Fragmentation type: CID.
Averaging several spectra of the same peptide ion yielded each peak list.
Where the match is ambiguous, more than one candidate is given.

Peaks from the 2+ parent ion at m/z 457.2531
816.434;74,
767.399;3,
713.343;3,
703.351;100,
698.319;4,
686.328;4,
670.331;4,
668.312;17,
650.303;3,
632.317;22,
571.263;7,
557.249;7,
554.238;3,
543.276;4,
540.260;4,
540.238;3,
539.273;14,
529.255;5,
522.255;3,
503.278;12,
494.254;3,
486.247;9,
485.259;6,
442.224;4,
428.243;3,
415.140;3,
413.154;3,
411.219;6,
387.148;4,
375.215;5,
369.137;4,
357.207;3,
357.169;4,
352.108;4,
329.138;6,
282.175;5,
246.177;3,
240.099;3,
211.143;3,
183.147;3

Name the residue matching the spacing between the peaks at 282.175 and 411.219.
The gap comes to 129.044. The residue that fits is glutamate (E), residue mass 129.043.

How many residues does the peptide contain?
8 residues.

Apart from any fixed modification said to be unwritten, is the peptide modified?
No modifications to list.

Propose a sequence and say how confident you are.
PLAEQEVK
Confidence: firm, 99%

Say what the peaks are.
183.147 [a2] | 211.143 [b2] | 246.177 [y2] | 282.175 [b3] | 329.138 [internal-AEQ] | 357.169 [internal-QEV] | 357.207 [y3-H2O] | 369.137 [internal-EQE-H2O] | 375.215 [y3] | 387.148 [internal-EQE] | 411.219 [b4] | 442.224 [internal-LAEQ] | 485.259 [y4-H2O] | 486.247 [y4-NH3] | 503.278 [y4] | 522.255 [b5-NH3] | 539.273 [b5] | 632.317 [y5] | 650.303 [b6-H2O] | 668.312 [b6] | 686.328 [y6-NH3] | 703.351 [y6] | 767.399 [b7] | 816.434 [y7]

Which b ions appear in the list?
b2, b3, b4, b5, b6 and b7.

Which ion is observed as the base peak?
m/z 703.351 is labelled y6, which refers to the last 6 residues (AEQEVK), charge 1+.

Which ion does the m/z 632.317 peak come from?
m/z 632.317 is y5: the last 5 residues (EQEVK), charge 1+.

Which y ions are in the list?
y2, y3, y4, y5, y6 and y7.